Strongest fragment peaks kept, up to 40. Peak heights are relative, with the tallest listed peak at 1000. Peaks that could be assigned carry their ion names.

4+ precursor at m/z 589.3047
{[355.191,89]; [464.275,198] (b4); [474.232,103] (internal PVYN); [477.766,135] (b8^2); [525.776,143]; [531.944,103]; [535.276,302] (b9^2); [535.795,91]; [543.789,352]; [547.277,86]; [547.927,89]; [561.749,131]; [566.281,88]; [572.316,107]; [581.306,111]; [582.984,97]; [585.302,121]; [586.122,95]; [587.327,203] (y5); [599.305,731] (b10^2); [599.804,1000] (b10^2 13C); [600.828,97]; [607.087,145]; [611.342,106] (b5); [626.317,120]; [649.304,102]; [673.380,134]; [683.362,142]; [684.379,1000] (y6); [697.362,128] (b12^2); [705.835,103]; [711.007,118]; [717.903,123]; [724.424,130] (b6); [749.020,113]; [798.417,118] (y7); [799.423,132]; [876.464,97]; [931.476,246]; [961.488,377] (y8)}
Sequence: RGHLFLQ[+0.9840]TDQPVYNPGQQVR - high
Mods: deamidation on Q7
Error: -1.3 ppm
Bonds covered: 10 of 19
Taxon: Bos taurus

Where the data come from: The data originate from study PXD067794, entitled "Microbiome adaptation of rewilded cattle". The biological material was derived from Bos taurus. The sample: material: feces; setting: rewilded free-ranging herd, forest and coastal foraging; extract: microbial cell protein, in-gel tryptic digest. Protease: trypsin. Spectra from timsTOF Pro.